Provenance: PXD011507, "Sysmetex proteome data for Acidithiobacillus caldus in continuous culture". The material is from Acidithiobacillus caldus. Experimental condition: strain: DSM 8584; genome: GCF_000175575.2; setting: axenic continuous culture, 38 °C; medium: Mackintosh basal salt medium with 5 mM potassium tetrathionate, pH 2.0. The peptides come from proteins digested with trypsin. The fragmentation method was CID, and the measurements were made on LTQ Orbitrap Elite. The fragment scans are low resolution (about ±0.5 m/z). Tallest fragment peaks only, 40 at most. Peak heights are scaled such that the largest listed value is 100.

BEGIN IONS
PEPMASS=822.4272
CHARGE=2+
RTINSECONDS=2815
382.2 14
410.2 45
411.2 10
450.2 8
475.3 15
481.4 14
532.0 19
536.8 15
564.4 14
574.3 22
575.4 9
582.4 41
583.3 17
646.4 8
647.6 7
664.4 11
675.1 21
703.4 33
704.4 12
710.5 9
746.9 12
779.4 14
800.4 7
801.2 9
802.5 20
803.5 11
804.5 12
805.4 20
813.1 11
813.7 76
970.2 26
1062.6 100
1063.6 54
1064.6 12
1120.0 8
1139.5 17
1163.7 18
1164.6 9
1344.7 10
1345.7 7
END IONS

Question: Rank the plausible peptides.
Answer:
  [Gln->pyro-Glu]-QLAGGATPYVEVGRDK (99%)

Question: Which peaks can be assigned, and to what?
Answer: 475.3 is y4 | 574.3 is y5 | 703.4 is y6 | 802.5 is y7 | 1062.6 is y9 | 532.0 is y9^2 | 1163.7 is y10 | 646.4 is y12^2 | 675.1 is y13^2 | 710.5 is y14^2 | 410.2 is b5 | 481.4 is b6 | 582.4 is b7 | 564.4 is b7-18 | 382.2 is a5 | 813.7 is parent-18^2 | 411.2 is b5 13C | 575.4 is y5 13C | 583.3 is b7 13C | 704.4 is y6 13C | 803.5 is y7 13C | 1063.6 is y9 13C | 1164.6 is y10 13C

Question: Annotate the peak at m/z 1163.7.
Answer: What appears at m/z 1163.7 is y10, namely the last 10 residues (TPYVEVGRDK), charge 1+.

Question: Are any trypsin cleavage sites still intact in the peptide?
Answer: It contains 1, located after R14.

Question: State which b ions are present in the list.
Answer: b5, b6 and b7.

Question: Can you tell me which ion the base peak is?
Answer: m/z 1062.6 represents y9, namely the last 9 residues (PYVEVGRDK), charge 1+.